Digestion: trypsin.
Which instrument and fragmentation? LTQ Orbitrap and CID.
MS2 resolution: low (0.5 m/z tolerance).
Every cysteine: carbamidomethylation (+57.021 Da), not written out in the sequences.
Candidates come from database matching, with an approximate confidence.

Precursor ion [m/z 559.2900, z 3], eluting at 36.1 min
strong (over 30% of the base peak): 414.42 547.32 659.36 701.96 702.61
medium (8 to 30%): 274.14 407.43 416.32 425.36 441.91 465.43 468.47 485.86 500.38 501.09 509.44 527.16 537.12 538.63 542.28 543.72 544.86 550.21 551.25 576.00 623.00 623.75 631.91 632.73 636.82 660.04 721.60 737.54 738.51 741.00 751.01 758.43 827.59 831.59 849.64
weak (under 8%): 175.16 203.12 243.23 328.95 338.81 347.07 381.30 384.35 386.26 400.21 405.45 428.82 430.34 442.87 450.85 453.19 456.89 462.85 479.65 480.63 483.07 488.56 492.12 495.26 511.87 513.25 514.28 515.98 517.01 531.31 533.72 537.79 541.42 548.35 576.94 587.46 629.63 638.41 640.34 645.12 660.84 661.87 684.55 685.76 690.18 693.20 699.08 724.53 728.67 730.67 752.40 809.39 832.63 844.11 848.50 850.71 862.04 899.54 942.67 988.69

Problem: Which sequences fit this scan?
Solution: SDAPRPPQPASSAPAAR 99%

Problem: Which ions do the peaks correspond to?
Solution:
m/z 701.96: y14(2+)
m/z 414.42: y4 or y9(2+)
m/z 659.36: y7
m/z 500.38: b10-H2O(2+)
m/z 849.64: b8
m/z 425.36: b8(2+)
m/z 827.59: y9
m/z 737.54: y15(2+)
m/z 623.00: b13-H2O(2+)
m/z 509.44: b10(2+) or b5-H2O
m/z 468.47: y14(3+) or y5-NH3
m/z 631.91: b13(2+)
m/z 274.14: b3
m/z 527.16: y11(2+) or b5
m/z 416.32: b8-H2O(2+)
m/z 721.60: b7
m/z 850.71: b8 iso1
m/z 203.12: b2

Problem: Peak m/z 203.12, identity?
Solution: The identity of the m/z 203.12 peak is b2: the first 2 residues (SD), charge 1+.

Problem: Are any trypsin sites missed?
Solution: No missed cleavages.